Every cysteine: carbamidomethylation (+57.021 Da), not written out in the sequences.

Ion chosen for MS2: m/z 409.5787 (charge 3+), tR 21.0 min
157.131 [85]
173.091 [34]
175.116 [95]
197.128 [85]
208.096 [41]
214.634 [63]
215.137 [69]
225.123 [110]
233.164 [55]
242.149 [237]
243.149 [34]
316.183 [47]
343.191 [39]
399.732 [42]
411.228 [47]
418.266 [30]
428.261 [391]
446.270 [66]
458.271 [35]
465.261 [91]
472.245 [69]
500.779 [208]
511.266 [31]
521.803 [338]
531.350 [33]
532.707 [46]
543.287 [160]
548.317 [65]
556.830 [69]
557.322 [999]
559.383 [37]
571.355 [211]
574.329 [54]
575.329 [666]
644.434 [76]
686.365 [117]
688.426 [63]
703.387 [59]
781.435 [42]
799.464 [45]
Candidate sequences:
#1 LASRLN[+0.9840]VRPSI [0.95]
PTMs: deamidation on N6
Elemental formula: C53H95N17O16
Calculated mass: 1225.7143 Da
Precursor mass error: +0.0 ppm
Explained intensity: 44%
Bond coverage: 6 of 10
Observed mass: 1225.714 Da
Annotated peaks:
y(10)++: 557.322
b(4): 428.261
y(9)++: 521.803
y(5): 571.355
a(2): 157.131
b(10)++: 548.317
b(4)++: 214.634
y(3): 316.183
y(7): 799.464

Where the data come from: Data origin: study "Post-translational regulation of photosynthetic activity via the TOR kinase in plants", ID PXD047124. The sample originates from Nicotiana benthamiana. Experimental condition: material: leaf; treatment: vehicle (DMSO). Proteins were digested with trypsin. Fragment spectra were generated by HCD and measured on Q Exactive.